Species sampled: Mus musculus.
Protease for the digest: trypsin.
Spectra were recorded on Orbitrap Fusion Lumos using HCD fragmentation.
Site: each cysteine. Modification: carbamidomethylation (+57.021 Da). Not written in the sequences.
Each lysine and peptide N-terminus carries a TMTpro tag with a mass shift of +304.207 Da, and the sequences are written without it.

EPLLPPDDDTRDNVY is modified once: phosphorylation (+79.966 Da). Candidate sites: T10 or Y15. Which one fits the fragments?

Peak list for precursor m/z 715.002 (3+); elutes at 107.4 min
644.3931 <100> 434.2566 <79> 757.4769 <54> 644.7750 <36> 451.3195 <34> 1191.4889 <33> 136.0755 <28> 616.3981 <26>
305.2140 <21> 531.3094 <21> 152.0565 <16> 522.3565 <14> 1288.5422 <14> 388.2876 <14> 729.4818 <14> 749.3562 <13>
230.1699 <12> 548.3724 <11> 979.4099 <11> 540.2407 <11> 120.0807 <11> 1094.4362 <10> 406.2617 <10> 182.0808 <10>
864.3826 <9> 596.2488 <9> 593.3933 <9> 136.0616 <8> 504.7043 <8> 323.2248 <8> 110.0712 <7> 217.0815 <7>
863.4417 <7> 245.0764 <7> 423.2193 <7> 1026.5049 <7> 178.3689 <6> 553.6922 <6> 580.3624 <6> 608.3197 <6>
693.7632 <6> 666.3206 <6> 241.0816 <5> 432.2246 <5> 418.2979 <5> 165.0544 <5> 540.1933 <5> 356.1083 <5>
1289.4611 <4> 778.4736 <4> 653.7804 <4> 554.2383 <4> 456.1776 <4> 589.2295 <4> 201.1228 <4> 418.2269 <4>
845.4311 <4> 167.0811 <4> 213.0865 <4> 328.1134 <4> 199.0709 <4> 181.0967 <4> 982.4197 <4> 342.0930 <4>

The modification sits at T10, so the peptide is EPLLPPDDDT(+79.97)RDNVY. Looking at y1 at 182.0808 and y5 at 666.3206, the match is with T10, not with Y15.

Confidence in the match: 0.99
Annotation: 182.0808 y1 +Y | 666.3206 y5 | 1289.4611 y10 | 693.7632 y11^2 +P | 434.2566 b1 +E | 531.3094 b2 +P | 644.3931 b3 +L | 757.4769 b4 +L | 749.3562 y6-98 | 864.3826 y7-98 | 979.4099 y8-98 | 1094.4362 y9-98 | 1191.4889 y10-98 | 596.2488 y10-98^2 | 1288.5422 y11-98 | 644.7750 y11-98^2 | 406.2617 a1 | 616.3981 a3 | 729.4818 a4 | 213.0865 internal PD | 328.1134 internal PDD | 540.1933 internal PPDDD | 136.0755 immonium Y | 305.2140 cleaved tag